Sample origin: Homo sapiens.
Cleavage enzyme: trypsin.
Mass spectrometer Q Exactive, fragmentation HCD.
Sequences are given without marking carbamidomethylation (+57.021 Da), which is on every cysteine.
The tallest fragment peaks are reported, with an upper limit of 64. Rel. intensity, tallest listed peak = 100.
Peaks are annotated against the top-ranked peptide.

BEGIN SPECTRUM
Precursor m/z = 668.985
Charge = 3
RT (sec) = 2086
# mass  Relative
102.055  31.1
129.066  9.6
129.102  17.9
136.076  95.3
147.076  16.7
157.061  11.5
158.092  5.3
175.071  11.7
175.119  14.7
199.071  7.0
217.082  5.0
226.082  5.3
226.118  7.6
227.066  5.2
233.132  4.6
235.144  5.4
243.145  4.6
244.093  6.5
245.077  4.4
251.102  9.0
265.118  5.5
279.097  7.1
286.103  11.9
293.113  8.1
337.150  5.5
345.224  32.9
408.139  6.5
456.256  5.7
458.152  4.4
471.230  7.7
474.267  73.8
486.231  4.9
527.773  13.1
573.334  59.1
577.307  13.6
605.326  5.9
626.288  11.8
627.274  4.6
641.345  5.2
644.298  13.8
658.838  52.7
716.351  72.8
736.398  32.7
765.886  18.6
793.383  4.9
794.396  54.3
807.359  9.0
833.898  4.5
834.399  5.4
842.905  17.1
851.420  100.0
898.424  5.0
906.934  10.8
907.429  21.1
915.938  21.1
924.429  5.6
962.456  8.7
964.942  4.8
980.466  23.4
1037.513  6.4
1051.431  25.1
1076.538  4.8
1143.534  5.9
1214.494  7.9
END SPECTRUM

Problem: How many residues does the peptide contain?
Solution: It contains 18 residues.

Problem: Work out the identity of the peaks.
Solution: {"imm(E)": 102.055, "imm(Y)": 136.076, "a2": 147.076, "b2-H2O": 157.061, "y1-NH3": 158.092, "b2": 175.071, "y1": 175.119, "int. SE-H2O": 199.071, "int. SE": 217.082, "int. EN-H2O": 226.082, "int. EN": 244.093, "int. DY-CO": 251.102, "int. DY": 279.097, "b3-H2O": 286.103, "b5-NH3": 458.152, "y8++": 471.230, "y9++": 527.773, "y10++": 577.307, "y5-NH3": 605.326, "y11++": 658.838, "y12++": 716.351, "y13++": 765.886, "y7-NH3": 793.383, "y14++": 794.396, "y15-NH3++": 842.905, "y15++": 851.420, "y16-H2O++": 906.934, "y16-NH3++": 907.429, "y16++": 915.938, "y8-NH3": 924.429, "y9-NH3": 1037.513}

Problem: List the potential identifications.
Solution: SSENGVDYVIMGMPHRGR (almost certain)